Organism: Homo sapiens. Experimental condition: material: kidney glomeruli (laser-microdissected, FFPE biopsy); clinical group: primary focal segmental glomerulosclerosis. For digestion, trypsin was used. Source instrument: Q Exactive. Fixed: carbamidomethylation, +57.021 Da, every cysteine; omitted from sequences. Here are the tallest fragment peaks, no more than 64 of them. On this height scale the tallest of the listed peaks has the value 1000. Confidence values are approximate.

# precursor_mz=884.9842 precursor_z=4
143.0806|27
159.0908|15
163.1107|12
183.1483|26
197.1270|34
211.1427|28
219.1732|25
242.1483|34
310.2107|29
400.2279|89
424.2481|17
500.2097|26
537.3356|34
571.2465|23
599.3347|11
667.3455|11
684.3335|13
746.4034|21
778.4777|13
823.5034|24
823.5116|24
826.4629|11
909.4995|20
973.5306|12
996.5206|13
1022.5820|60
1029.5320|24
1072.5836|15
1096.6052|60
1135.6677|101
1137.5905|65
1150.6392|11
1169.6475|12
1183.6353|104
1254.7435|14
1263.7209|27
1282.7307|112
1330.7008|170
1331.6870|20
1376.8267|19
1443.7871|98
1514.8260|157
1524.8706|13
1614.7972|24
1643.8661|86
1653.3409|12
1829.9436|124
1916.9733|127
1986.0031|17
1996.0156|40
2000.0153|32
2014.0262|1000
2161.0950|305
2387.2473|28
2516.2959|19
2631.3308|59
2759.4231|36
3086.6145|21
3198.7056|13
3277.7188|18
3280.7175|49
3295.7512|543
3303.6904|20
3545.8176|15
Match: AAVPIVNLKDELLFPSWEALFSGSEGPLK(+28.03)PGAR
How sure: good
Modifications: dimethylation on K29; Molecular formula: C165H258N40O46; Error: -0.1 ppm; Neutral mass: 3535.908 Da; Residues whose order the peaks leave open: I5-L8, G23-E25, G26-K29, P30-R33
Fragment matches: {"400.2279": "y4+", "823.5116": "y8+", "1096.6052": "y11+", "1183.6353": "y12+", "1330.7008": "y13+", "1443.7871": "y14+", "1514.8260": "y15+", "1643.8661": "y16+", "1829.9436": "y17+", "1916.9733": "y18+", "2014.0262": "y19+", "2161.0950": "y20+", "1137.5905": "y21++", "2387.2473": "y22+", "2516.2959": "y23+", "2631.3308": "y24+", "2759.4231": "y25+", "3198.7056": "y29+", "3295.7512": "y30+", "143.0806": "b2+", "242.1483": "b3+", "778.4777": "b8+", "1150.6392": "b11+", "1263.7209": "b12+", "1996.0156": "y19-H2O+", "3277.7188": "y30-H2O+", "183.1483": "internal PI-CO", "197.1270": "internal VP", "211.1427": "internal PI", "310.2107": "internal VPI", "500.2097": "internal PSWE", "537.3356": "internal PIVNL", "571.2465": "internal PSWEA", "684.3335": "internal PSWEAL", "159.0908": "imm W"}